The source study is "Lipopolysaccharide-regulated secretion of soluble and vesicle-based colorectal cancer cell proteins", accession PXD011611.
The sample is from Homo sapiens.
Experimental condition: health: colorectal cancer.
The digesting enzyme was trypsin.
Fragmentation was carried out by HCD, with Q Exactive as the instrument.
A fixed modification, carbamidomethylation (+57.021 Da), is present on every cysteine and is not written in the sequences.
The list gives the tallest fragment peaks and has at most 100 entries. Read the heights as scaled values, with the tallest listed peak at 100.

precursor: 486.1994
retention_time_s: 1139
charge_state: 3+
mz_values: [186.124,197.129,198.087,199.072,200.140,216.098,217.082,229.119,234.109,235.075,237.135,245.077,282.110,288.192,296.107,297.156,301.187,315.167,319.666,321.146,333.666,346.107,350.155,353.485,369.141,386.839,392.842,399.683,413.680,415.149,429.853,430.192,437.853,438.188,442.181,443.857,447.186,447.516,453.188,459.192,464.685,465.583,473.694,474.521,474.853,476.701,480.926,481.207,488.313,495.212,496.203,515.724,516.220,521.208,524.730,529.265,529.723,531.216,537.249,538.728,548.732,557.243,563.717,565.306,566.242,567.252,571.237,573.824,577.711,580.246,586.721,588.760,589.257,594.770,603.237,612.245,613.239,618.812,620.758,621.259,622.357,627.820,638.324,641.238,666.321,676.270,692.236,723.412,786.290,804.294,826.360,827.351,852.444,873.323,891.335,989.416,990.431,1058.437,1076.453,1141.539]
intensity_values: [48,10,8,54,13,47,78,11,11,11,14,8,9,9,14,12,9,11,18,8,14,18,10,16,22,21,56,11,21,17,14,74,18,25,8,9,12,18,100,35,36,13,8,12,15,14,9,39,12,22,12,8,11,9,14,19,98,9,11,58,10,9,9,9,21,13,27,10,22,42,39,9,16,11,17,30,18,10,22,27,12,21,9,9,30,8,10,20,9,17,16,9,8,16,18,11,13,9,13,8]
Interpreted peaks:
m/z 234.109: y2 +QS
m/z 186.124: b2 +GK
m/z 315.167: b3 +E
m/z 430.192: b4 +D
m/z 529.265: b5 +V
m/z 666.321: b6 +H
m/z 333.666: b6 2+
m/z 826.360: b7 +C
m/z 413.680: b7 2+
m/z 989.416: b8 +Y
m/z 495.212: b8 2+
m/z 1076.453: b9 +S
m/z 538.728: b9 2+
m/z 612.245: b10 2+ +M[Oxidation]
m/z 676.270: b11 2+ +Q
m/z 216.098: y2-H2O
m/z 217.082: y2-NH3
m/z 297.156: b3-H2O
m/z 1058.437: b9-H2O
m/z 529.723: b9-H2O 2+
m/z 603.237: b10-H2O 2+
m/z 638.324: a6
m/z 481.207: int. EDVH
Shortlist:
1. GKEDVHCYSM[Oxidation]QS, probability 99%
PTMs: oxidation on M10; Elemental formula: C58H89N17O23S2; Theoretical neutral mass: 1455.5759 Da; Precursor error: +0.3 ppm; Explained intensity: 35%; Bonds covered: 10 of 11; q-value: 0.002; Protein's organism: Homo sapiens; Observed mass: 1455.576 Da; Cleavage: one end was not made by the enzyme; Residues whose order the peaks leave open: G1-K2